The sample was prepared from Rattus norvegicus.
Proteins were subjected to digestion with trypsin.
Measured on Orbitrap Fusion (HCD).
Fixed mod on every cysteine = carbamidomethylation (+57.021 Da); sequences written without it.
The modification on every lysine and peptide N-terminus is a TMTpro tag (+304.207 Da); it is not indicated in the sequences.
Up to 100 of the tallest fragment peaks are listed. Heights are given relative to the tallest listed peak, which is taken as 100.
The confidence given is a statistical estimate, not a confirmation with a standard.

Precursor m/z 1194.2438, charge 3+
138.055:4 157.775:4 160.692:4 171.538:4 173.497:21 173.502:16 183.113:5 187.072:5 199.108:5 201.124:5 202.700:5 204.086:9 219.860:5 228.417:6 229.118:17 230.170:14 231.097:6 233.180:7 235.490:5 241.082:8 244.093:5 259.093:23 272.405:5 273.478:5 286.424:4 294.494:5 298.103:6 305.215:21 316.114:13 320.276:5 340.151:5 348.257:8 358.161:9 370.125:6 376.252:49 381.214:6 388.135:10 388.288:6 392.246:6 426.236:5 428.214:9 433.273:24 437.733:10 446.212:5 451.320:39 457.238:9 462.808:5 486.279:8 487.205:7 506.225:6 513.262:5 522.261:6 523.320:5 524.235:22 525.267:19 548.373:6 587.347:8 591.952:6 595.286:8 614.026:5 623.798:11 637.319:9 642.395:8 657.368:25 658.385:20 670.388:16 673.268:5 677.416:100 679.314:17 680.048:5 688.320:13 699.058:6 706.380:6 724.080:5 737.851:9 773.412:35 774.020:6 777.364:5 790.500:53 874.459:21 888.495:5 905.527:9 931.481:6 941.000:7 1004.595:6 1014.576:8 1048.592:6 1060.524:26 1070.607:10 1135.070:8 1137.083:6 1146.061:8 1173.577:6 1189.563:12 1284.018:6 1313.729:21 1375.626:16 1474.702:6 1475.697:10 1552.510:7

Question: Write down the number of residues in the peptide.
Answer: Peptide length = 28 residues.

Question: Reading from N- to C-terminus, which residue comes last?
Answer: K (lysine).

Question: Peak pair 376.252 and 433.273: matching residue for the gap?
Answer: A residue mass of 57.021, that of glycine (G), matches the observed gap of 57.021.

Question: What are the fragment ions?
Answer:
  244.093 int(GAD)
  298.103 int(GEE-H2O)
  305.215 tag ion
  316.114 int(GEE)
  340.151 int(EVE-H2O)
  348.257 a1
  358.161 int(EVE)
  370.125 int(EEE-H2O)
  376.252 b1
  388.135 int(EEE)
  433.273 b2
  451.320 y1
  487.205 int(EVEE)
  587.347 b4
  658.385 b5
  677.416 y3
  773.412 b6
  790.500 y4
  874.459 b7
  888.495 y5-NH3
  905.527 y5
  931.481 b8
  1004.595 y6
  1060.524 b9
  1189.563 b10
  1313.729 y9-CH4SO
  1375.626 b12
  1474.702 b13
  1475.697 b13 M+1

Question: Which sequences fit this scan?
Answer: AGPGADTGEEGEVEEEVENPEM[+15.9949]VDLPEK
Confidence: 0.90
Not ruled out: none found

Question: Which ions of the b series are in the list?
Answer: b1, b2, b4, b5, b6, b7, b8, b9, b10, b12 and b13.

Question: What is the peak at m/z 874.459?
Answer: It is b7 at m/z 874.459: the first 7 residues (AGPGADT), charge 1+.

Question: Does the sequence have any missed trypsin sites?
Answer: Zero missed sites.

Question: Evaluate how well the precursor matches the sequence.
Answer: The mass error is +5.3 ppm, as the calculated m/z is 1194.2375.